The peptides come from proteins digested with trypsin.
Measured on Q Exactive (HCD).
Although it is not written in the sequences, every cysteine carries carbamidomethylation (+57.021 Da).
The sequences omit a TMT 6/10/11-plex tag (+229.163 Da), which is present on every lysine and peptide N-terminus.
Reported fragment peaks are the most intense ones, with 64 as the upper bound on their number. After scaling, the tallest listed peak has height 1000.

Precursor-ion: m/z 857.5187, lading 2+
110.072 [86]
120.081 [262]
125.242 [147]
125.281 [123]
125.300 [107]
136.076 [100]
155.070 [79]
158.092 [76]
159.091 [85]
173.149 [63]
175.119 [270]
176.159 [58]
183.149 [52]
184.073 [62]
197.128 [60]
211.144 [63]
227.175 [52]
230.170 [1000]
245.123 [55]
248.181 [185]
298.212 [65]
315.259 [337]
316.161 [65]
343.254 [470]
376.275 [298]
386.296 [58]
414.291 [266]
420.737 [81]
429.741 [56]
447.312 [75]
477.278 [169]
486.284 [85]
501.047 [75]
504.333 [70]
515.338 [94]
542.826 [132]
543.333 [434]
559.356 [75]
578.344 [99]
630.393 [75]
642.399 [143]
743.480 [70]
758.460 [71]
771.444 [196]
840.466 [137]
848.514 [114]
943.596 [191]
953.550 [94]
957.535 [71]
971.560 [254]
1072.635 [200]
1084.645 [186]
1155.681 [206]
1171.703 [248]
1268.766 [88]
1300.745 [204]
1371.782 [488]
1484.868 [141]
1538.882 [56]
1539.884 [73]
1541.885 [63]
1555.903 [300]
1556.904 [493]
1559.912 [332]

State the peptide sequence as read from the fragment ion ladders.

For the precursor at m/z 857.5187 in charge state 2+, the neutral mass is 1713.023 Da.

From the C-terminus, the y series, with water plus one proton (19.018) as its origin:
y1 175.119: +156.101 = R
y 559.356: +384.237 = a gap that this step does not resolve
y 630.393: +71.037 = A
y 743.480: +113.087 = L/I
y 943.596: +200.116 = a gap consistent with L/I + S, or T + V
y 1072.635: +129.039 = E
y 1171.703: +99.068 = V
y 1300.745: +129.042 = E
y 1371.782: +71.037 = A
From the final y ion to the whole peptide (MH+): 342.25 = L/I with the terminal +229.16

In the b series, reading runs from the N-terminus and begins at a proton (1.007):
b1 343.254: +342.247 = L/I with the terminal +229.16
b2 414.291: +71.037 = A
b3 543.333: +129.042 = E
b4 642.399: +99.066 = V
b5 771.444: +129.045 = E
b7 971.560: +200.116 = a gap consistent with L/I + S, or T + V
b8 1084.645: +113.085 = L/I
b9 1155.681: +71.036 = A
b10 1268.766: +113.085 = L/I

Across the two ladders, b 1268.766 to the complement of y 175.119: 271.15 = a gap that this step does not resolve

The steps fix LAEVE<200.116>LAL<271.15>R, where a mass stands for residues that they leave open. L is written for L/I.

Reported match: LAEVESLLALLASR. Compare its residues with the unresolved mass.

SL weighs 200.116, for the gap of 200.116.
LAS weighs 271.153, for the gap of 271.15.
The whole peptide comes to 1713.024 Da, against 1713.023 measured.

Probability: 99%
Fragment matches: 158.092 y1-NH3; 175.119 y1; 227.175 LL internal; 230.170 tag ion; 245.123 y2-NH3; 298.212 LLA internal; 315.259 a1; 316.161 y3-NH3; 343.254 b1; 386.296 a2; 414.291 b2; 515.338 a3; 543.333 b3; 559.356 y5; 630.393 y6; 642.399 b4; 743.480 y7; 771.444 b5; 840.466 b6-H2O; 848.514 parent-H2O++; 943.596 y9; 953.550 b7-H2O; 971.560 b7; 1072.635 y10; 1084.645 b8; 1155.681 b9; 1171.703 y11; 1268.766 b10; 1300.745 y12; 1371.782 y13